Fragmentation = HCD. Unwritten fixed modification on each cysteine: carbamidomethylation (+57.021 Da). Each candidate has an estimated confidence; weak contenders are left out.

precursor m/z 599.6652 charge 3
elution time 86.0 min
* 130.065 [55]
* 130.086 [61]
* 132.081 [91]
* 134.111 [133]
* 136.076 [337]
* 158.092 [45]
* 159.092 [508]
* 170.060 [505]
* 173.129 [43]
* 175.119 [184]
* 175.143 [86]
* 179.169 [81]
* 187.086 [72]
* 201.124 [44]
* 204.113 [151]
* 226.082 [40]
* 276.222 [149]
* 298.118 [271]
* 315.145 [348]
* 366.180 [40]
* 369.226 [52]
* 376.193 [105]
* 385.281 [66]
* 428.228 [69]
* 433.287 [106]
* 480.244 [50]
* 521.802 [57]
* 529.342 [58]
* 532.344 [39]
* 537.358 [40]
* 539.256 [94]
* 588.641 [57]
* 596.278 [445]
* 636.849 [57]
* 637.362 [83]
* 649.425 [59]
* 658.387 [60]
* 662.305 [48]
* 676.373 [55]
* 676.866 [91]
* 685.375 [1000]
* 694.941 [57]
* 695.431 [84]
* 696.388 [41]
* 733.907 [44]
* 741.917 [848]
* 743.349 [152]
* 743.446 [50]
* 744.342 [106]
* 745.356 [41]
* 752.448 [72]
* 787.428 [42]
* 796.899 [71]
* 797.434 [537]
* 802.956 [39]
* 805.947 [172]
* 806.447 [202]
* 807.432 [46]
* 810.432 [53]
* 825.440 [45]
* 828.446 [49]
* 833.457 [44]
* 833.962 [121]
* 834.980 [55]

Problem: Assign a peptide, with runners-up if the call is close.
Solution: WQLPTERVEEAIVAR (prob. 90%)

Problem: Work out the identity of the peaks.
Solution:
- y1, 175.119
- y5, 529.342
- y6, 658.387
- y7, 787.428
- y9++, 521.802
- y11++, 636.849
- y12++, 685.375
- y13++, 741.917
- y14++, 805.947
- b2, 315.145
- b3, 428.228
- y1-NH3, 158.092
- y12-H2O++, 676.373
- y12-NH3++, 676.866
- y14-NH3++, 797.434
- b2-NH3, 298.118
- imm(W), 159.092
- y14++ iso1, 806.447

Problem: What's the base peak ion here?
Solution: The peak at m/z 685.375 is assigned to y12++, which represents the last 12 residues (PTERVEEAIVAR), charge 2+.

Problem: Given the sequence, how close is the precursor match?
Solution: The m/z calculates to 599.6600, so the error is +8.7 ppm.